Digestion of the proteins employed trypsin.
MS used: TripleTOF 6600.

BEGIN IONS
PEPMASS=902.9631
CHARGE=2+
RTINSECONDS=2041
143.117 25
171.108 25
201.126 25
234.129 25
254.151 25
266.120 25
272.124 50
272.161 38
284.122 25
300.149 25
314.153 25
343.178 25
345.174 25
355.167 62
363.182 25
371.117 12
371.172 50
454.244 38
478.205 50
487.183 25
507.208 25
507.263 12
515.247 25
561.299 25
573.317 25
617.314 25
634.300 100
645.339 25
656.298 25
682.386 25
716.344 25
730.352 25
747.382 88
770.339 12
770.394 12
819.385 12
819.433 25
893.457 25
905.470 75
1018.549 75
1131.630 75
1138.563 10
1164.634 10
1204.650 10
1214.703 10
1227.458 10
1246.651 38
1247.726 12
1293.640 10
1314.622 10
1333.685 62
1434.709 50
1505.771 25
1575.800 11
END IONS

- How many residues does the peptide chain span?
  It contains 18 residues.

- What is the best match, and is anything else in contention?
  VAEATSDILSAIGVDESK
Probability: 99%

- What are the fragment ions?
  363.182 [y3] | 478.205 [y4] | 634.300 [y6] | 747.382 [y7] | 905.470 [y9] | 1018.549 [y10] | 1131.630 [y11] | 1246.651 [y12] | 1333.685 [y13] | 1434.709 [y14] | 1505.771 [y15] | 345.174 [y3-H2O] | 730.352 [y7-NH3] | 656.298 [b7-H2O] | 143.117 [a2] | 272.161 [a3] | 272.124 [AEA internal]

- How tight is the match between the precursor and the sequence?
  Theory gives m/z 902.9624; the error is then +0.8 ppm.